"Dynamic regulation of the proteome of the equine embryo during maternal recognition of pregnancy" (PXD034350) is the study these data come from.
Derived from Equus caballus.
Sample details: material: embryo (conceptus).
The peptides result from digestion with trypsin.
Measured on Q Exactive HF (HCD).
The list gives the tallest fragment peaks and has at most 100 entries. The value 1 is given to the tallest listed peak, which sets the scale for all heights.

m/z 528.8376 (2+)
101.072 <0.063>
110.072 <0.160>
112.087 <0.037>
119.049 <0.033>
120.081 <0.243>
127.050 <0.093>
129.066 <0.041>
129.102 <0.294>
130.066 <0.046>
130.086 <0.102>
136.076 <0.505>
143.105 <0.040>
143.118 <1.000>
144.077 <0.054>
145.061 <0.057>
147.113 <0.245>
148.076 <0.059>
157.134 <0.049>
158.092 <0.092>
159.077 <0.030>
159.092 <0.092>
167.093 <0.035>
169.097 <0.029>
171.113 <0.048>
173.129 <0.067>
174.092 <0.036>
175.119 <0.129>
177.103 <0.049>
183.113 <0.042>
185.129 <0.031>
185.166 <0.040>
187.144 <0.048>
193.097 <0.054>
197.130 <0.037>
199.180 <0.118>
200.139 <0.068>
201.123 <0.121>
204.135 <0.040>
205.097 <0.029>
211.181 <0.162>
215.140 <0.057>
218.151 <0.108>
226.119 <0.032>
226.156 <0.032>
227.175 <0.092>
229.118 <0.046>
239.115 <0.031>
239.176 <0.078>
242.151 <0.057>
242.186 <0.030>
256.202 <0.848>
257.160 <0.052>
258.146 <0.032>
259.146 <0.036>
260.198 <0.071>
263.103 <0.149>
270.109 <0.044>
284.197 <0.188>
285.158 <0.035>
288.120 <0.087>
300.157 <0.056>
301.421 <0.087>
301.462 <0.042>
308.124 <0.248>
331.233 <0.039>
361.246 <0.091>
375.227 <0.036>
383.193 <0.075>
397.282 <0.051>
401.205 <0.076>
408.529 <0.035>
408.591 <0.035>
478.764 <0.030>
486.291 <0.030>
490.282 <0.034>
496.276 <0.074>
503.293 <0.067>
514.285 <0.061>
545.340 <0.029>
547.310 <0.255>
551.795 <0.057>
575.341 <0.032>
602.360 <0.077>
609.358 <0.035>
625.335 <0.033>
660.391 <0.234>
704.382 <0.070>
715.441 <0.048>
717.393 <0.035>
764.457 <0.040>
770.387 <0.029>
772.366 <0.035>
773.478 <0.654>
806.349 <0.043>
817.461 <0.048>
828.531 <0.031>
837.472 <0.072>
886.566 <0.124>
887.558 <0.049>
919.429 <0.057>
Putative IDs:
1. [Carbamidomethyl]-LILIGETIK [85%]
2. something else [15%]
Elemental formula: C49H89N11O14; Theoretical neutral mass: 1055.6590 Da; Precursor error: +1.5 ppm; Bonds covered: 8 of 8; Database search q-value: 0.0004; Order taken from the database: none
Interpreted peaks:
147.113: y1
260.198: y2
361.246: y3
490.282: y4
547.310: y5
660.391: y6
773.478: y7
886.566: y8
171.113: b1
284.197: b2
397.282: b3
129.102: y1-H2O
130.086: y1-NH3
242.186: y2-H2O
143.118: a1
256.202: a2
270.109: int. GET-H2O
288.120: int. GET
300.157: int. IGE
401.205: int. IGET